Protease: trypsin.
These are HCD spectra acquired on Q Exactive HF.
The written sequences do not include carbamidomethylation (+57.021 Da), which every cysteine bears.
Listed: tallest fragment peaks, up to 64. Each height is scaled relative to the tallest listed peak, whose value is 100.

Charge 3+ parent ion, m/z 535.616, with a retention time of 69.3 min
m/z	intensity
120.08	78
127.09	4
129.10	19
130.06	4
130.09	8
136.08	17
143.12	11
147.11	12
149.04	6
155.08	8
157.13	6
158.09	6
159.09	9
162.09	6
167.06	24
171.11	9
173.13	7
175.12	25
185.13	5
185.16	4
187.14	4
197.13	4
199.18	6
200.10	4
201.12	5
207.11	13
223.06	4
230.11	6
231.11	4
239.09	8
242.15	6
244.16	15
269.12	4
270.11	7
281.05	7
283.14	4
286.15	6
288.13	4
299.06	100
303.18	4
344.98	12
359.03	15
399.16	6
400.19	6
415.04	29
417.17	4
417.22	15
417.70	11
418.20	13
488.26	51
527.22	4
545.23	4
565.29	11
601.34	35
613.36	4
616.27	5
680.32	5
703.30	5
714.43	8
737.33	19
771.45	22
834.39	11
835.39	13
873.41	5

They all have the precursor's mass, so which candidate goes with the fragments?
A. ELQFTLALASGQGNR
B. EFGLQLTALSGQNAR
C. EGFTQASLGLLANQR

C, that is, EGFTQASLGLLANQR. b and y ions matched in the spectrum: 1 for A, 2 for B and 8 for C.

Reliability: high, 99%
Interpreted peaks:
120.08,F immonium
158.09,y1-NH3+
175.12,y1+
286.15,y2-NH3+
303.18,y2+
400.19,y3-NH3+
417.17,b4-H2O+
417.22,y3+
488.26,y4+
545.23,b5-H2O+
601.34,y5+
616.27,b6-H2O+
703.30,b7-H2O+
714.43,y6+
771.45,y7+
834.39,b8+
873.41,b9-H2O+